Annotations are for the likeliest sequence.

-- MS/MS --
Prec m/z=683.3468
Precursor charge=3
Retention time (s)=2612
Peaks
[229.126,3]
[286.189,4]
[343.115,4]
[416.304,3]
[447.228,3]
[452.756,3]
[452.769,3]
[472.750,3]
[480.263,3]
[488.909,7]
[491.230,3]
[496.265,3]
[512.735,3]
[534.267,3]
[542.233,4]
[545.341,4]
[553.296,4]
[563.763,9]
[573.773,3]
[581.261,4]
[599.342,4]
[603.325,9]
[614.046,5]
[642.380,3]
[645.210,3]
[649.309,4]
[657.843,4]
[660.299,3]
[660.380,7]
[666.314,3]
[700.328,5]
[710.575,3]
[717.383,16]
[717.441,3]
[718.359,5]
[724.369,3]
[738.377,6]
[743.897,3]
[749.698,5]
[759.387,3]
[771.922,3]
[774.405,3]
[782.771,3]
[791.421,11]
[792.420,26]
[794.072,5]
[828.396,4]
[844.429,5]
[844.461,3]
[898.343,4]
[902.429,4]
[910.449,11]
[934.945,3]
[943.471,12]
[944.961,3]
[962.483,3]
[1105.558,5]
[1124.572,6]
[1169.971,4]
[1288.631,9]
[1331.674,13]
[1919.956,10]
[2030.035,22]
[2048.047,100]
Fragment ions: 286.19 = y2-NH3; 416.30 = y3; 452.76 = y7^2; 496.27 = y8^2; 545.34 = y4; 553.30 = y9^2; 563.76 = b10-H2O^2; 603.33 = b5; 657.84 = y11-NH3^2; 660.38 = y5; 717.38 = b6; 774.41 = y6-NH3; 791.42 = y6; 844.43 = y14^2; 943.47 = b8; 1331.67 = y11; 1919.96 = y16; 2048.05 = p
First choice: KTMEINPENSIMDELRK (99%)
Modified residues: none | Chemical formula: C85H146N24O30S2

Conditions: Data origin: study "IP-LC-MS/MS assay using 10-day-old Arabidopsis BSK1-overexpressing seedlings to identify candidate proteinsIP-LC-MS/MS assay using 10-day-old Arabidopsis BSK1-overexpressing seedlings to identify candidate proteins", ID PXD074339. The material is from Arabidopsis thaliana. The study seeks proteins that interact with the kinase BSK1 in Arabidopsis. Recorded for this sample: material: seedlings; time: 10 days; extract: anti-GFP immunoprecipitation. The peptides result from digestion with trypsin. Instrument and fragmentation method: timsTOF Pro, CID.